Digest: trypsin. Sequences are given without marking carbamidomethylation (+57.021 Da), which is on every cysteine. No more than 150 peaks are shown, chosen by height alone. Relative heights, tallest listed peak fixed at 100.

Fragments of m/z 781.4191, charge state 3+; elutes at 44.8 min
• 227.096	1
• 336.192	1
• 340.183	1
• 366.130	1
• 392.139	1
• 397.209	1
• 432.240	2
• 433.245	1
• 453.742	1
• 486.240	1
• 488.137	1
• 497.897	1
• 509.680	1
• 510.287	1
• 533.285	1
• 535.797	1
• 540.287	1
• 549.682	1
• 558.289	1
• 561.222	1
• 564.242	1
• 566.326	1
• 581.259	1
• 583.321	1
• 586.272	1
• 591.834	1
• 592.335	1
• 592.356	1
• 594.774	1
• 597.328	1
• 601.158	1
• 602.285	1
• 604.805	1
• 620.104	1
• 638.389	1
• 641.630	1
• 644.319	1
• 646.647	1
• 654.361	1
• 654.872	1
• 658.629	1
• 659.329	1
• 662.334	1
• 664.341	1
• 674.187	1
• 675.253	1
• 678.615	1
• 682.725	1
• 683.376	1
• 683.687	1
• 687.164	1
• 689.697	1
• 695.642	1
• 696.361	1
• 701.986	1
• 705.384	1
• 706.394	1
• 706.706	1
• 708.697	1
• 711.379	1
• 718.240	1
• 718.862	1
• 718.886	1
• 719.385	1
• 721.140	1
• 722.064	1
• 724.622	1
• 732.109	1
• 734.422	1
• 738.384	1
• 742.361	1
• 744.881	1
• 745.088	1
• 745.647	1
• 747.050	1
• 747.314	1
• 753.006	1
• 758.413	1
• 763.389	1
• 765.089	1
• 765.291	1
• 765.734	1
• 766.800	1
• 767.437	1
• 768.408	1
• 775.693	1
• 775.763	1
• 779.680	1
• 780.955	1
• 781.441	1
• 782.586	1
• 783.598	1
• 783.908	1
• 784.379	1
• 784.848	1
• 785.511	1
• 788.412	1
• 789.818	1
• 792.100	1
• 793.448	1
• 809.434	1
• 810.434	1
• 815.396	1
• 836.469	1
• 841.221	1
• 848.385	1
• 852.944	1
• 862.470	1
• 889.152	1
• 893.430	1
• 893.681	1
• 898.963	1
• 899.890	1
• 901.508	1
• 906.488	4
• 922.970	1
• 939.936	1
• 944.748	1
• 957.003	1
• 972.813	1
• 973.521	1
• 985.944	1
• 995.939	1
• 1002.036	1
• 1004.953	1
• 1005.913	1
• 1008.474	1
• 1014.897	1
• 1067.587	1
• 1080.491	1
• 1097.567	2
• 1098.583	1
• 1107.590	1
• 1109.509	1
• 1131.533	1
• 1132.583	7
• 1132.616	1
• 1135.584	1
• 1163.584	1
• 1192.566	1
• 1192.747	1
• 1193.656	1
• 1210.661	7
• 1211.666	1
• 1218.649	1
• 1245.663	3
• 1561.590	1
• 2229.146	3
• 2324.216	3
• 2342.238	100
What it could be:
* LPEGLKESDKLPEPIYTPSTK - 90%
Modified residues: none
Formula: C106H172N24O35
Calculated monoisotopic mass: 2341.2417 Da
Precursor error: -2.7 ppm
Explained intensity: 77%
Bonds covered: 15 of 20
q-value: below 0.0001
Annotated peaks: 432.240 y4 | 533.285 y5 | 696.361 y6 | 809.434 y7 | 906.488 y8 | 453.742 y8^2+ | 1132.583 y10 | 1245.663 y11 | 788.412 y14^2+ | 852.944 y15^2+ | 973.521 y17^2+ | 1002.036 y18^2+ | 2229.146 y20 | 340.183 b3 | 397.209 b4 | 510.287 b5 | 638.389 b6 | 767.437 b7 | 1097.567 b10 | 1210.661 b11 | 654.361 b12^2+ | 718.886 b13^2+ | 1098.583 b20^2+ | 558.289 y10-NH3^2+ | 540.287 b10-H2O^2+ | 1193.656 b11-NH3 | 597.328 b11-NH3^2+ | 758.413 b14-H2O^2+ | 2342.238 prec | 433.245 y4 13C | 719.385 b13^2+ 13C | 810.434 y7 13C | 1211.666 b11 13C